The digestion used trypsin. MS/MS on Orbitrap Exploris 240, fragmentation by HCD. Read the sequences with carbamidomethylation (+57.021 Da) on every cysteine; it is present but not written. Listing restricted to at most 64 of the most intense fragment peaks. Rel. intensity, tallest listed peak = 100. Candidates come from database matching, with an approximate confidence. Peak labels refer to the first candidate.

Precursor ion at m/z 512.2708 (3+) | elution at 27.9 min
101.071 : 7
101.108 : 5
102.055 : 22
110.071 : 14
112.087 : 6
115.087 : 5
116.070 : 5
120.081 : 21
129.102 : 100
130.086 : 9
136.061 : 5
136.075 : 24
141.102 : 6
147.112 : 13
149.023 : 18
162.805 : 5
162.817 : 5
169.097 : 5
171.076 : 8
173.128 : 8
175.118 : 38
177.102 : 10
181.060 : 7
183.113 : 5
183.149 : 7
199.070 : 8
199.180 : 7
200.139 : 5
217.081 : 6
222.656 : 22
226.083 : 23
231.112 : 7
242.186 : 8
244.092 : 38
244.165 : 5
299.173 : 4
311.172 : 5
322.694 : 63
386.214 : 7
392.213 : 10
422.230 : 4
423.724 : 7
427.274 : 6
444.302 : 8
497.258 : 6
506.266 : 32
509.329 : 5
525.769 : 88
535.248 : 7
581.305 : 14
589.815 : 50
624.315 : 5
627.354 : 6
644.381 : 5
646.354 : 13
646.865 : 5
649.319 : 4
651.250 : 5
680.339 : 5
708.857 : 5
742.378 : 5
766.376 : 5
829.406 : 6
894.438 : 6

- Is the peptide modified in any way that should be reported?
  No modification to report.

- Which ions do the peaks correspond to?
  175.118 = y1+ +R, 444.302 = y3+ +IR, 222.656 = y3++, 644.381 = y5+ +AE, 322.694 = y5++, 423.724 = y7++ +SD, 497.258 = y8++ +F, 525.769 = y9++ +G, 589.815 = y10++ +K, 646.354 = y11++ +I, 244.092 = b2+ +EN, 427.274 = y3-NH3+, 627.354 = y5-NH3+, 742.378 = y6-NH3+, 829.406 = y7-NH3+, 581.305 = y10-NH3++, 226.083 = b2-H2O+, 102.055 = a1+, 506.266 = prec-H2O+++, 242.186 = internal IK, 101.108 = imm. K, 112.087 = imm. R-NH3, 120.081 = imm. F

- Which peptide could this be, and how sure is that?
  ENIKGFSDAEIRR, 0.99

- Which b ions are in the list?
  b2.

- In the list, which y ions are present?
  y1, y3, y5, y7, y8, y9, y10 and y11.

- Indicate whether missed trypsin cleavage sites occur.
  The missed-cleavage count is 2, with no cut after K4 and R12.